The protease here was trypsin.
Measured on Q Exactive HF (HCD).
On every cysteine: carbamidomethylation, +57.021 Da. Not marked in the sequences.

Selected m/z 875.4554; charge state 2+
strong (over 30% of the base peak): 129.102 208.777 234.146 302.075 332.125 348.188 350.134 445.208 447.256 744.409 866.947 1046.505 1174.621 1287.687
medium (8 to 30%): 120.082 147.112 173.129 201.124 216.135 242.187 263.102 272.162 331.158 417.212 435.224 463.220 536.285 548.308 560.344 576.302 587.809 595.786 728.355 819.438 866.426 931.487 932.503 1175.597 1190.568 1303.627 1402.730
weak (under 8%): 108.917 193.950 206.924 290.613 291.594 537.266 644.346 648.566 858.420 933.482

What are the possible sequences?
FDSILKDNGAEIVNSK (99%)

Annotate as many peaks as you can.
147.112 = y1, 234.146 = y2, 348.188 = y3, 447.256 = y4, 560.344 = y5, 931.487 = y9, 1046.505 = y10, 1174.621 = y11, 587.809 = y11^2+, 1287.687 = y12, 644.346 = y12^2+, 744.409 = y14^2+, 263.102 = b2, 350.134 = b3, 463.220 = b4, 576.302 = b5, 819.438 = b7, 933.482 = b8, 1190.568 = b11, 595.786 = b11^2+, 1402.730 = b13, 129.102 = y1-18, 216.135 = y2-18, 331.158 = y3-17, 332.125 = b3-18, 445.208 = b4-18, 435.224 = a4, 548.308 = a5, 866.947 = prec-17^2+, 173.129 = int(SI-28), 201.124 = int(SI), 242.187 = int(LK), 120.082 = immonium F

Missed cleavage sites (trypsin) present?
1; cleavage was missed after K6.

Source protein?
Small ribosomal subunit protein bS6 (rpsF, A0A3Q8C882, Liquorilactobacillus hordei), residues 25 to 40.

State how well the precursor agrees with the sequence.
The error is +1.0 ppm relative to the theoretical m/z of 875.4545.

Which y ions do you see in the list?
y1, y2, y3, y4, y5, y9, y10, y11, y12 and y14.